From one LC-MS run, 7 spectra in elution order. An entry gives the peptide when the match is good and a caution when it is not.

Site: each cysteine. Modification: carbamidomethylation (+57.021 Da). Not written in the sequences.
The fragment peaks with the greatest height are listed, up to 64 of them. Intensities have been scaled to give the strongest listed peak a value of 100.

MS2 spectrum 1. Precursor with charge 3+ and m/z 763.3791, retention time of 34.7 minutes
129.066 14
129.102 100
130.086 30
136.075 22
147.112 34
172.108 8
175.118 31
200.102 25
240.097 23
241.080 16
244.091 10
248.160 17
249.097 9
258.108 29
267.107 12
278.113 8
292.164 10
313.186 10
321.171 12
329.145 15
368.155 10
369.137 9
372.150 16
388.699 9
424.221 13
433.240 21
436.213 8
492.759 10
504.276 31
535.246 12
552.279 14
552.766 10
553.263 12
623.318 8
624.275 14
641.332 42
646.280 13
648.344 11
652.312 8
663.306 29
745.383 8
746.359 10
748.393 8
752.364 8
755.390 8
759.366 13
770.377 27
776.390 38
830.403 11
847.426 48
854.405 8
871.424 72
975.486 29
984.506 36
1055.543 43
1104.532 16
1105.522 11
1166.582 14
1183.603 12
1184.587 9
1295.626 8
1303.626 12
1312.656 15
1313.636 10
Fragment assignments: 147.112 y1 | 248.160 y2 | 433.240 y4 | 504.276 y5 | 641.332 y6 | 321.171 y6++ | 770.377 y7 | 871.424 y8 | 436.213 y8++ | 984.506 y9 | 492.759 y9++ | 1055.543 y10 | 1183.603 y11 | 1312.656 y12 | 292.164 b2 | 535.246 b4 | 663.306 b5 | 776.390 b6 | 388.699 b6++ | 847.426 b7 | 424.221 b7++ | 975.486 b8 | 1104.532 b9 | 552.766 b9++ | 1303.626 b11 | 652.312 b11++ | 129.102 y1-H2O | 130.086 y1-NH3 | 623.318 y6-H2O | 752.364 y7-H2O | 854.405 y8-NH3 | 1166.582 y11-NH3 | 1295.626 y12-NH3 | 646.280 b5-NH3 | 759.366 b6-NH3 | 830.403 b7-NH3 | 748.393 a6 | 172.108 internal-AQ-CO | 200.102 internal-AQ | 240.097 internal-EQ-H2O | 244.091 internal-NE | 249.097 internal-EH-H2O | 258.108 internal-EQ | 267.107 internal-EH | 278.113 internal-YN | 313.186 internal-QLA | 329.145 internal-AQE | 368.155 internal-TEH | 372.150 internal-NEQ | 136.075 immonium Y | 553.263 b9++ 13C
Proposed sequence: KYNEQLAQEQALTEHANATK at M+1 99%
Chemical formula: C97H155N29O35
Share of listed intensity explained: 86%
Bonds covered: 16 of 19
Protein match: Condensin-2 complex subunit D3 (Ncapd3, Q6ZQK0)
Measured neutral mass: 2287.115 Da (M+1 peak)
Order taken from the database: K1-Y2, N3-E4, N17-A18

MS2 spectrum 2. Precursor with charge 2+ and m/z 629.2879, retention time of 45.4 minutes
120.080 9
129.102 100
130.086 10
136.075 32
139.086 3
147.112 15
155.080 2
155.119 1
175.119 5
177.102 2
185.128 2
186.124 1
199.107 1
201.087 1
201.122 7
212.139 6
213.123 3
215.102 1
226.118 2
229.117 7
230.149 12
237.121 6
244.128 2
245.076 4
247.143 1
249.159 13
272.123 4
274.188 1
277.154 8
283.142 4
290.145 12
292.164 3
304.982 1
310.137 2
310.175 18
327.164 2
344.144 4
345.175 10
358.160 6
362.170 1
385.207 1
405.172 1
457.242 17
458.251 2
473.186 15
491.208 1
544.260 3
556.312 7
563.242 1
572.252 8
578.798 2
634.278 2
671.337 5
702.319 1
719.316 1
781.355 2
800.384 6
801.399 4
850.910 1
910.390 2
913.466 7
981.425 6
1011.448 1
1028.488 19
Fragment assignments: 175.119 y1 | 290.145 y2 | 405.172 y3 | 563.242 y5 | 634.278 y6 | 910.390 y8 | 981.425 y9 | 277.154 b2 | 249.159 a2 | 120.080 immonium F | 136.075 immonium Y
Proposed sequence: YLAEFATGN(deam)DR 95%
Chemical formula: C55H80N14O20
Share of listed intensity explained: 21%
Bonds covered: 7 of 10
Protein match: 14-3-3 protein epsilon (Ywhae, P62259)
Measured neutral mass: 1256.561 Da
Order taken from the database: Y1-L2, E4-F5, T7-G8

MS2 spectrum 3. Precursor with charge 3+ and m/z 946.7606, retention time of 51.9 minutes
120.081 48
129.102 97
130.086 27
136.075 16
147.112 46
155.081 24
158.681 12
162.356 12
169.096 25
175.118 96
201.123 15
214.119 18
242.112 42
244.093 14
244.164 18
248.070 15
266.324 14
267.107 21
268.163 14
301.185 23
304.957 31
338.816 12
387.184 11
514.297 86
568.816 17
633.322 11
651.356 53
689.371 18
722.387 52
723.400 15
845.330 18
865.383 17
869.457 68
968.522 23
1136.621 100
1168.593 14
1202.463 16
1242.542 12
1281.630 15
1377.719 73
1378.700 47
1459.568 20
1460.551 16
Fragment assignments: 175.118 y1 | 514.297 y4 | 651.356 y5 | 722.387 y6 | 869.457 y7 | 968.522 y8 | 1136.621 y10 | 568.816 y10++ | 1377.719 y13 | 689.371 y13++ | 248.070 b2 | 845.330 b7 | 1202.463 b11 | 1459.568 b13 | 155.081 internal-PG | 169.096 internal-PA | 242.112 internal-PGS | 244.093 internal-GEG | 268.163 internal-PAV | 120.081 immonium F
Proposed sequence: SCSMELHGEGNQEPGSPAVFAHPLER at M+2 90%
Chemical formula: C119H182N36O41S2
Share of listed intensity explained: 61%
Bonds covered: 11 of 25
Protein match: DENN domain-containing protein 4C (Dennd4c, A6H8H2)
Measured neutral mass: 2837.260 Da (M+2 peak)
Order taken from the database: S1-C2, S3-H7, G8-N11, Q12-E13, P14-S16, P17-A18, P23-E25

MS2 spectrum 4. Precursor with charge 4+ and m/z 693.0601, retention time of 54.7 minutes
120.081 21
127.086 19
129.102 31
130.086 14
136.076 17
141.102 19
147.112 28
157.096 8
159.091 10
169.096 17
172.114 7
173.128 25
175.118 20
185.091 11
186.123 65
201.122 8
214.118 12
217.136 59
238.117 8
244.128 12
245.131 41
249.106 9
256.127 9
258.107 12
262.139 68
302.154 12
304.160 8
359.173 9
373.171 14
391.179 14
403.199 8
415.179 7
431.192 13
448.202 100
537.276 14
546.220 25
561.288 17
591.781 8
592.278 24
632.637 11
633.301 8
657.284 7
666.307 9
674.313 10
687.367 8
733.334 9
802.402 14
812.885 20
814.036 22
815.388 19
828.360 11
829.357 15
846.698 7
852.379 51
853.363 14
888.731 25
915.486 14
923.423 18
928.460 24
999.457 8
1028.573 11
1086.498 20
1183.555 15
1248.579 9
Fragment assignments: 175.118 y1 | 537.276 y4 | 923.423 y7 | 1248.579 y10 | 812.885 y13++ | 632.637 y15+++ | 814.036 y19+++ | 852.379 y20+++ | 214.118 b2 | 186.123 a2 | 120.081 immonium F | 136.076 immonium Y | 159.091 immonium W
Proposed sequence: NVDNEWDRDYGRPLDEQESQFR at M+1 90%
Chemical formula: C117H170N36O43
Share of listed intensity explained: 24%
Bonds covered: 8 of 21
Protein match: YLP motif-containing protein 1 (Ylpm1, D3YWX2)
Measured neutral mass: 2768.211 Da (M+1 peak)
Order taken from the database: N1-V2, N4-D7, R8-D9, Y10-R12, P13-D15, E16-E18, S19-F21

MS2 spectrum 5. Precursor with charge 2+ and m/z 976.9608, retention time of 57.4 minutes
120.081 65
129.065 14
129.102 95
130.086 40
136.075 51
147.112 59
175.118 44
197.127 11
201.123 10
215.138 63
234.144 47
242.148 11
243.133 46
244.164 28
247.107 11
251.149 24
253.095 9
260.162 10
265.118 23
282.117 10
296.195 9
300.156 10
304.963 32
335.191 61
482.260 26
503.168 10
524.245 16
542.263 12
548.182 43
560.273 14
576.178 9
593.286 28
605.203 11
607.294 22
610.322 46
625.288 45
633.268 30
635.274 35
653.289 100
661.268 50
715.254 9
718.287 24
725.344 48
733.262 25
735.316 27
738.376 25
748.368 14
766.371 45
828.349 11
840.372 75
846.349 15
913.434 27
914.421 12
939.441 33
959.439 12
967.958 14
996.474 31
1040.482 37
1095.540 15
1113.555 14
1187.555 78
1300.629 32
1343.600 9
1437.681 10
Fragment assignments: 147.112 y1 | 234.144 y2 | 335.191 y3 | 482.260 y4 | 610.322 y5 | 725.344 y6 | 840.372 y7 | 939.441 y8 | 1040.482 y9 | 1187.555 y10 | 1300.629 y11 | 1437.681 y12 | 243.133 b2 | 653.289 b6 | 766.371 b7 | 913.434 b8 | 1113.555 b10 | 1343.600 b12 | 129.102 y1-H2O | 130.086 y1-NH3 | 593.286 y5-NH3 | 635.274 b6-H2O | 748.368 b7-H2O | 996.474 b9-H2O | 1095.540 b10-H2O | 215.138 a2 | 625.288 a6 | 738.376 a7 | 967.958 precursor-H2O++ | 201.123 internal-TV | 251.149 internal-HI | 282.117 internal-SGH | 120.081 immonium F
Proposed sequence: EIESGHIFTVN(deam)DQFTSK 99%
Chemical formula: C86H129N21O31
Share of listed intensity explained: 68%
Bonds covered: 13 of 16
Measured neutral mass: 1951.907 Da
Order taken from the database: E1-I2, E3-G5

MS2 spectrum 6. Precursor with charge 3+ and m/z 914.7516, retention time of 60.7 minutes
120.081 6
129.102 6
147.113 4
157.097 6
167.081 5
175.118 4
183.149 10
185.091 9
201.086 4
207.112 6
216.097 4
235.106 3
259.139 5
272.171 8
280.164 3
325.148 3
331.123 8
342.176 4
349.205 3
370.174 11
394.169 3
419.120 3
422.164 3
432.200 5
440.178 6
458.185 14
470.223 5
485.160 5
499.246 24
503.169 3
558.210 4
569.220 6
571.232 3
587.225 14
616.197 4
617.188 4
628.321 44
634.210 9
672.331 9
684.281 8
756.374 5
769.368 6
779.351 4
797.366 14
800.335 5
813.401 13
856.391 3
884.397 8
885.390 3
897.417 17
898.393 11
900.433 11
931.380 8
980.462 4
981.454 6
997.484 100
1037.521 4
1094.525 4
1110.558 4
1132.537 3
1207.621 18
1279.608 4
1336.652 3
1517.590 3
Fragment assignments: 175.118 y1 | 272.171 y2 | 432.200 y3 | 628.321 y5 | 756.374 y6 | 813.401 y7 | 900.433 y8 | 997.484 y9 | 499.246 y9++ | 1110.558 y10 | 1207.621 y11 | 1336.652 y12 | 503.169 b5 | 634.210 b6 | 931.380 b9 | 980.462 y9-NH3 | 485.160 b5-H2O | 616.197 b6-H2O | 617.188 b6-NH3 | 157.097 internal-PS-CO | 167.081 internal-PS-H2O | 185.091 internal-PS | 216.097 internal-SQ | 331.123 internal-DSQ
Proposed sequence: GDSQDMPSLP(ox)GTSDEPIPSGQPVCPR at M+2 80% / GDSQDMP(ox)SLPGTSDEPIPSGQPVCPR at M+2 5%
The peaks do not settle the modification site.
Protein match: Germ cell nuclear acidic protein (Gcna, A0A1D9BZF0)
Measured neutral mass: 2741.233 Da (M+2 peak)

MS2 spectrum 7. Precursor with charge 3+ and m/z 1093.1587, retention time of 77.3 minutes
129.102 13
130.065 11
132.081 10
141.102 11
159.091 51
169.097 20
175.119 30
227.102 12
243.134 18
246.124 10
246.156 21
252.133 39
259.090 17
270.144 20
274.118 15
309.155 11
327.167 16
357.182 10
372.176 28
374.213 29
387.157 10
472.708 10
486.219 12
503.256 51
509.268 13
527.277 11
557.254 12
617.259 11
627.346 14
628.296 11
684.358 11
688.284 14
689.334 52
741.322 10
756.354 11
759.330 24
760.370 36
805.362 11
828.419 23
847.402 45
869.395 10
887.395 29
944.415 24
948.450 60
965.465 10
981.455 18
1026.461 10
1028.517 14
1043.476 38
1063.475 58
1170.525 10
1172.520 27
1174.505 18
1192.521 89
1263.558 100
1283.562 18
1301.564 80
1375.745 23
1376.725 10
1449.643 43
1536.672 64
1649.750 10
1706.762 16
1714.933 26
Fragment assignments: 175.119 y1 | 246.156 y2 | 374.213 y3 | 503.256 y4 | 252.133 y4++ | 689.334 y5 | 760.370 y6 | 847.402 y7 | 948.450 y8 | 1063.475 y9 | 1192.521 y10 | 1263.558 y11 | 1449.643 y12 | 1536.672 y13 | 1649.750 y14 | 1706.762 y15 | 617.259 b6 | 759.330 b8 | 887.395 b9 | 944.415 b10 | 1043.476 b11 | 1172.520 b12 | 1301.564 b13 | 372.176 y6-NH3++ | 1174.505 y10-H2O | 741.322 b8-H2O | 1026.461 b11-NH3 | 1283.562 b13-H2O | 141.102 internal-PA-CO | 169.097 internal-PA | 227.102 internal-EP | 246.124 internal-SW-CO | 259.090 internal-EE | 270.144 internal-PAT | 274.118 internal-SW | 327.167 internal-PATG | 486.219 internal-PTGTE | 527.277 internal-PATGLS | 557.254 internal-PTGTEA | 159.091 immonium W
Proposed sequence: MPTGTEAAQGVEEPATGLSWAEDTSAWEQAR at M+1 99%
Chemical formula: C139H210N38O52S
Share of listed intensity explained: 80%
Bonds covered: 22 of 30
Protein match: Paraneoplastic antigen-like protein 5 (Pnma5, Q5DTT8)
Measured neutral mass: 3276.454 Da (M+1 peak)
Order taken from the database: M1-E6, P14-T16

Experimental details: Sample from Mus musculus. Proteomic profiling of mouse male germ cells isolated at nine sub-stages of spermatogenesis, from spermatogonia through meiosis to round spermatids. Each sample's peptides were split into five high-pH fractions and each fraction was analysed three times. Sample conditions: material: male germ cells; fraction: fraction 1. The digest was prepared with trypsin. For these measurements the instrument was Q Exactive HF and fragmentation was done by HCD.